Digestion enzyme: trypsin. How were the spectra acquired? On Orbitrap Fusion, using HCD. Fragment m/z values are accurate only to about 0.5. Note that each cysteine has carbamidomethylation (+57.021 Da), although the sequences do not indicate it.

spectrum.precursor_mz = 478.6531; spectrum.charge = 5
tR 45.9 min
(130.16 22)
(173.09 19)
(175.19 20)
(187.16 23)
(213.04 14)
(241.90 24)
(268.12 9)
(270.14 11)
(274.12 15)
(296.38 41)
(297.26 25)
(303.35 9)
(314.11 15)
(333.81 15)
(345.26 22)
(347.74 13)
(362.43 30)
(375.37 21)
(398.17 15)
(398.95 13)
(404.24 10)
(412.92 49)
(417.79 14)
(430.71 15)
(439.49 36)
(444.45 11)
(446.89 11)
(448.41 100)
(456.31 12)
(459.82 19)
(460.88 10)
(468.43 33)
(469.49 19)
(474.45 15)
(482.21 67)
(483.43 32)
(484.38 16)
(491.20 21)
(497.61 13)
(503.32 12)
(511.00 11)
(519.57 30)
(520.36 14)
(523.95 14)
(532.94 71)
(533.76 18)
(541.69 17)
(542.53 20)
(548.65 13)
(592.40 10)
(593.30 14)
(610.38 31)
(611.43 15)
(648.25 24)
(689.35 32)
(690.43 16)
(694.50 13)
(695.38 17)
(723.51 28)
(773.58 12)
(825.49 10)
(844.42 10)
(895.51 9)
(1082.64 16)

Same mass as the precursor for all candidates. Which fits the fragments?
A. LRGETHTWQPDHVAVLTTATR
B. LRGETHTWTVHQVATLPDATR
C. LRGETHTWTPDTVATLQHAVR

C, sequence LRGETHTWTPDTVATLQHAVR.

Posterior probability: 99%
Ions assigned:
| m/z | ion |
|---|---|
| 175.19 | y1 |
| 274.12 | y2 |
| 345.26 | y3 |
| 482.21 | y4 |
| 241.90 | y4 2+ |
| 610.38 | y5 |
| 723.51 | y6 |
| 362.43 | y6 2+ |
| 412.92 | y7 2+ |
| 895.51 | y8 |
| 448.41 | y8 2+ |
| 548.65 | y10 2+ |
| 270.14 | b2 |
| 456.31 | b4 |
| 694.50 | b6 |
| 347.74 | b6 2+ |
| 1082.64 | b9 |
| 592.40 | y5-H2O |
| 593.30 | y5-NH3 |
| 689.35 | b12-H2O 2+ |
| 611.43 | y5 isotope |